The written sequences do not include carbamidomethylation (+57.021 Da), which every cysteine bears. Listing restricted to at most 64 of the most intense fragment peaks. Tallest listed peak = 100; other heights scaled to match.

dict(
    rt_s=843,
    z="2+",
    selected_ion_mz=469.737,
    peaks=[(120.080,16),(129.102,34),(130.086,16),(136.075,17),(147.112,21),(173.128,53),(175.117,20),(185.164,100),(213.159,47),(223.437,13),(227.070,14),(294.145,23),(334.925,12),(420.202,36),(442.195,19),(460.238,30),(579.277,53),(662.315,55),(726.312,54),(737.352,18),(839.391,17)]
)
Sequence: VLM(+15.99)GEVM(+15.99)K - confident
Modifications: oxidation on M3 and oxidation on M7 | Calculated monoisotopic mass: 937.4613 Da | Explained intensity: 68% | Cleavages seen: 5 of 7 | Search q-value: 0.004 | Protein match: V-type proton ATPase subunit D (vha-14, P34462) | Residues: 58-65 | Residues the ladder does not order: G4-V6
Assigned peaks: y1-H2O+ = 129.10, y1-NH3+ = 130.09, y1+ = 147.11, a2+ = 185.16, b2+ = 213.16, y2+ = 294.15, y7++ = 420.20, y5+ = 579.28, y6-CH4SO+ = 662.32, y6+ = 726.31, y7+ = 839.39

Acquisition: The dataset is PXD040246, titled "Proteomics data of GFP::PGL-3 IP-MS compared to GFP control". The sample derives from Caenorhabditis elegans. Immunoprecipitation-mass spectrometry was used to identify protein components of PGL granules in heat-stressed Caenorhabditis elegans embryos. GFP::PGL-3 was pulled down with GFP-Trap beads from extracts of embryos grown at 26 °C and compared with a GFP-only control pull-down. Sample conditions: material: embryos; treatment: heat stress (26 °C); extract: GFP-Trap immunoprecipitation. Cleaved with trypsin. For these measurements the instrument was Orbitrap Exploris 480 and fragmentation was done by HCD.